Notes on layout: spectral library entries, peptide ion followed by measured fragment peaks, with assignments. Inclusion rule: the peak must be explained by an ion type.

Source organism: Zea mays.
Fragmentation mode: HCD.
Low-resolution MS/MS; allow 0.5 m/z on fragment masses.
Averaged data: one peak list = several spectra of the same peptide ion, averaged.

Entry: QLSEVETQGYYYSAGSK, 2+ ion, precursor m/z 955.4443
214.21 79 a2
242.17 37 b2
291.24 32 y3
312.16 38 b3-NH3
362.23 33 y4
440.32 29 b4-H2O
441.30 41 b4-NH3
449.38 68 y5
612.38 60 y6
775.53 58 y7
938.58 33 y8
946.73 77 precursor-H2O++
995.63 100 y9
996.56 54 y9 M+1
1106.68 28 y10-NH3
1224.64 82 y11
1225.66 37 y11 M+1
1336.72 37 y12-NH3
1353.71 91 y12
1354.78 49 y12 M+1
1452.79 33 y13
1453.82 32 y13 M+1
1668.99 42 y15
Match probability: 0.99

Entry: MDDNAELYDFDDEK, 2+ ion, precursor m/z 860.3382
129.31 30 y1-H2O
135.99 38 immonium Y
147.16 24 y1
247.10 27 b2
258.19 24 y2-H2O
276.26 29 y2
345.14 29 b3-NH3
362.11 27 b3
391.30 29 y3
459.28 22 b4-NH3
506.35 20 y4
530.22 23 b5-NH3
547.21 29 b5
587.43 22 y9++
653.38 54 y5
654.40 17 y5 M+1
659.36 17 b6-NH3
768.45 70 y6
769.45 26 y6 M+1
931.43 100 y7
932.52 34 y7 M+1
1044.55 80 y8
1045.54 31 y8 M+1
1173.59 55 y9
1174.68 26 y9 M+1
1244.63 29 y10
Match probability: 0.99

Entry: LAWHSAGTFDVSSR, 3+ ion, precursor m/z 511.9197
563.38 100 y5
564.37 23 y5 M+1
666.55 13 b6 or y12-H2O++
693.43 10 y6-NH3
710.50 29 y6
711.44 12 y6 M+1
723.47 13 b7
806.50 28 b8-H2O
824.50 16 b8
868.50 8 y8
939.53 7 y9
1008.56 7 y10-H2O
1026.57 17 y10
1027.57 6 y10 M+1
1086.57 11 b10
Match probability: 0.99